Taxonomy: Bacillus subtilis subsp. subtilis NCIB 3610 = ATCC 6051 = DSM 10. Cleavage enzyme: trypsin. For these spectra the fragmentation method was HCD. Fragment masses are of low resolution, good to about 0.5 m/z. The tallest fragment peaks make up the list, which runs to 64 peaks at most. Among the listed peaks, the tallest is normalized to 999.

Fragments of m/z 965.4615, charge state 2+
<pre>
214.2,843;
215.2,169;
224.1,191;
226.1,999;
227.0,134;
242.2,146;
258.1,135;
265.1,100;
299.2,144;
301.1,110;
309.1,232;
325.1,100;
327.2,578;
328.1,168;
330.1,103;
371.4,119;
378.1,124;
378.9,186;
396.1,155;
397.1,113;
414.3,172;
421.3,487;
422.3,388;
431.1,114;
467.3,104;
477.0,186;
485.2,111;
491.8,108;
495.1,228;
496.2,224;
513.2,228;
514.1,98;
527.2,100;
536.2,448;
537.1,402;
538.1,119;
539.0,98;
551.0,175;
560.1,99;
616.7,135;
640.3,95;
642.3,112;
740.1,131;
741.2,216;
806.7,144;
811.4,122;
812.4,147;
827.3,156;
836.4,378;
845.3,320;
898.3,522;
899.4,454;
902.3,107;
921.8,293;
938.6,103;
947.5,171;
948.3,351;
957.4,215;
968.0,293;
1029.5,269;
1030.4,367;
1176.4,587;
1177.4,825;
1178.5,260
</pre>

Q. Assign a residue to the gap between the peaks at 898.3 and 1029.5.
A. Delta = 131.2; match: methionine (M) (residue mass 131.0).

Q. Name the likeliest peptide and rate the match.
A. QIPQTSVFMSASNNSYR [0.99]

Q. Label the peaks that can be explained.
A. 740.1 y6; 811.4 y7; 898.3 y8; 1029.5 y9; 1176.4 y10; 845.3 y15(2+); 242.2 b2; 467.3 b4; 224.1 b2-H2O; 214.2 a2

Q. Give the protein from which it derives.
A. Polyketide synthase PksJ (pksJ, P40806), residues 1867 to 1883.

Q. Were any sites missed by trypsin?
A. It has none.